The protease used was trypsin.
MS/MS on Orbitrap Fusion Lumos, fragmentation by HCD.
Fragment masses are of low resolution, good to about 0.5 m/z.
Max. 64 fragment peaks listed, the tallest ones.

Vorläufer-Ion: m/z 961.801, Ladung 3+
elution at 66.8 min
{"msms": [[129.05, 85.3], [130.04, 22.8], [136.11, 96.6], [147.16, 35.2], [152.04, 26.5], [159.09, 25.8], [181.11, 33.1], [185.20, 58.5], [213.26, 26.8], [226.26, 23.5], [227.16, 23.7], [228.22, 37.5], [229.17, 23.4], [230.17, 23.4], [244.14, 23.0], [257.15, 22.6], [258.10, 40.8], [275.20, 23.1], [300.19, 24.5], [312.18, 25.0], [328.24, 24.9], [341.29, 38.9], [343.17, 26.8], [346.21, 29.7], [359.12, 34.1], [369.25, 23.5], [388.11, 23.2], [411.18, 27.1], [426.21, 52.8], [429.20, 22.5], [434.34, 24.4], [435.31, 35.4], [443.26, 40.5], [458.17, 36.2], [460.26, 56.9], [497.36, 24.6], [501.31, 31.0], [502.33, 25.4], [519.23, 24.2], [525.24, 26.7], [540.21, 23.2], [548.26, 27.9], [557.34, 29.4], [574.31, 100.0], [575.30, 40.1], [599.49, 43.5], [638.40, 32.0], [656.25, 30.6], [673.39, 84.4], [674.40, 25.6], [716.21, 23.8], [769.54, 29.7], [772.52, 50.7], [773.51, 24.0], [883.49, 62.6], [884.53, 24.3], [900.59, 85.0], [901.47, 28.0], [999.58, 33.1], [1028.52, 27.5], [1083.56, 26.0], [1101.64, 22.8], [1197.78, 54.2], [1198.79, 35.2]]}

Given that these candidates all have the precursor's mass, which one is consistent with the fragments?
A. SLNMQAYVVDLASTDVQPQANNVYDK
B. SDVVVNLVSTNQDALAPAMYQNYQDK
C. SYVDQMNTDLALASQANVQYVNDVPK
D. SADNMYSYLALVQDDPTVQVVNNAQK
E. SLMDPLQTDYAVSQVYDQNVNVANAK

Selected: D, SADNMYSYLALVQDDPTVQVVNNAQK.

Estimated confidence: 0.99
Peak assignments: Y immonium (136.11); y1 (147.16); b2 (159.09); y2-H2O or b3-NH3 (257.15); y2 (275.20); y3-H2O (328.24); y3 (346.21); b4 (388.11); y4 (460.26); b5 (519.23); y5-NH3 (557.34); y5 (574.31); y5 13C (575.30); y11²⁺ (599.49); y6 (673.39); y6 13C (674.40); y14-H2O²⁺ (769.54); y7 (772.52); y7 13C (773.51); b16-H2O²⁺ or y8-NH3 (883.49); y8 (900.59); y8 13C (901.47); y9 (999.58); b9-NH3 (1028.52); y10-NH3 (1083.56); y20²⁺ (1101.64); y11 (1197.78); y11 13C (1198.79)